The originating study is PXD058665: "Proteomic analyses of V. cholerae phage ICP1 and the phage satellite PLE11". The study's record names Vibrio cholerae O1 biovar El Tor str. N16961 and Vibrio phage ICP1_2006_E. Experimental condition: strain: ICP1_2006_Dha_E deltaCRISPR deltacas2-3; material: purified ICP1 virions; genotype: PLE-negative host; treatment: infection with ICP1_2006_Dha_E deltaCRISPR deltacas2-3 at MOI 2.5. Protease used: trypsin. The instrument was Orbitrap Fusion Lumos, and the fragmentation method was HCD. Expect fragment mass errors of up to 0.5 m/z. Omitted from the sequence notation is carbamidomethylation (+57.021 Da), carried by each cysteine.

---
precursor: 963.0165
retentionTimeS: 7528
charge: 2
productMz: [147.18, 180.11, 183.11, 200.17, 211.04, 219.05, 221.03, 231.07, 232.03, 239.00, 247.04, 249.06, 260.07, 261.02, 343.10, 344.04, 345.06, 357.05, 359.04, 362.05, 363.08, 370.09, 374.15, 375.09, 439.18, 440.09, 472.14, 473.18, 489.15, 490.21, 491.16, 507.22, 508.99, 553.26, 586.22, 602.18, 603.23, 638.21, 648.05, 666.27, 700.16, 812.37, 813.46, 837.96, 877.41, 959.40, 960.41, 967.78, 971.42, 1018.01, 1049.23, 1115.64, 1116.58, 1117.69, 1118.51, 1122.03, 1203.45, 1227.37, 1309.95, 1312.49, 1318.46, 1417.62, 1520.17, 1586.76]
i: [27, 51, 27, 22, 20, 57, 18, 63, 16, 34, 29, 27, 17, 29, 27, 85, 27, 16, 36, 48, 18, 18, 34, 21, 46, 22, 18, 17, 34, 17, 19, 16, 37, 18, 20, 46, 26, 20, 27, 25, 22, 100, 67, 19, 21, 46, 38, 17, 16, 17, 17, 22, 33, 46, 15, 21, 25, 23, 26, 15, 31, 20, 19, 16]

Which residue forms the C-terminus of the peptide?
Lysine, i.e. K.

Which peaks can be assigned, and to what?
147.18: y1 +K | 260.07: y2 +I | 374.15: y3 +N | 489.15: y4 +D | 602.18: y5 +L | 812.37: y7 +PL | 959.40: y8 +F | 1115.64: y10 +GV | 249.06: b2 +FT | 362.05: b3 +L | 508.99: b4 +M[Oxidation] | 357.05: y3-NH3 | 472.14: y4-NH3 | 231.07: b2-H2O | 344.04: b3-H2O | 491.16: b4-H2O | 221.03: a2 | 813.46: y7 M+1

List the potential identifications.
FTLM[Oxidation]VDSGVFPLLDNIK, confident

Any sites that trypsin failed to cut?
No site was missed.

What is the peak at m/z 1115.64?
Identity of m/z 1115.64: y10 - the last 10 residues (GVFPLLDNIK), charge 1+.

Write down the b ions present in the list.
b2, b3 and b4.